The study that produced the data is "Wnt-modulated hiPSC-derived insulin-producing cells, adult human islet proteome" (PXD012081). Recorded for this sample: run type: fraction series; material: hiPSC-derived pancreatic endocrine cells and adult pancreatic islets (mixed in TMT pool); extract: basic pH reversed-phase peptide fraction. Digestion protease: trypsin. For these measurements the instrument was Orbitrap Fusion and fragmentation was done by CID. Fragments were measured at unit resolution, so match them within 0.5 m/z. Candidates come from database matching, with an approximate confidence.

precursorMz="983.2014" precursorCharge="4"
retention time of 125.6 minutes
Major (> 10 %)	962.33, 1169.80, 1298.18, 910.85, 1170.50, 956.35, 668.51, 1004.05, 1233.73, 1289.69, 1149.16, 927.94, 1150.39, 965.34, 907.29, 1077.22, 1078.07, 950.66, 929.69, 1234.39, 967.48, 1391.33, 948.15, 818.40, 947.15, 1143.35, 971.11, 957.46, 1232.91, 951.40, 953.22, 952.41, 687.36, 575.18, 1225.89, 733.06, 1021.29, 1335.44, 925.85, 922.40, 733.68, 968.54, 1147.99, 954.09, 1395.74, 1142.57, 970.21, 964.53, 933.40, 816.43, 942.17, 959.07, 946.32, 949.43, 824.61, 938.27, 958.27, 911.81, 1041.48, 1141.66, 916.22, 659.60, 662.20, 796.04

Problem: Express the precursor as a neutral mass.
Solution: 3928.776 Da, where the mass equals 4 times (m/z − 1.00728).

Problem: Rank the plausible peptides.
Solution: [TMT6plex]-NQSQGYNQWQQGQFWGQK[Acetyl]PWSQHYHQGYY, probable, 85%

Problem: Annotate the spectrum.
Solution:
687.36 b4+
818.40 y12++
907.29 b6+
910.85 y14++
927.94 y21+++
962.33 b14++
967.48 y7+
968.54 y7+ iso1
1004.05 y15++
1021.29 b7+
1077.22 y16++ or y8-H2O+
1141.66 y17++
1147.99 b17++
1169.80 y18++
1232.91 b18++
1234.39 y19++
1298.18 y20++
1335.44 b9+
1391.33 y21++

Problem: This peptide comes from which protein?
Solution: Heterogeneous nuclear ribonucleoprotein U (HNRNPU, Q00839), residues 797 to 825.

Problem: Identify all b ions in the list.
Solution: b4, b6, b7, b9, b14, b17 and b18.

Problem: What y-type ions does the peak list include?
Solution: y7, y12, y14, y15, y17, y18, y19, y20 and y21.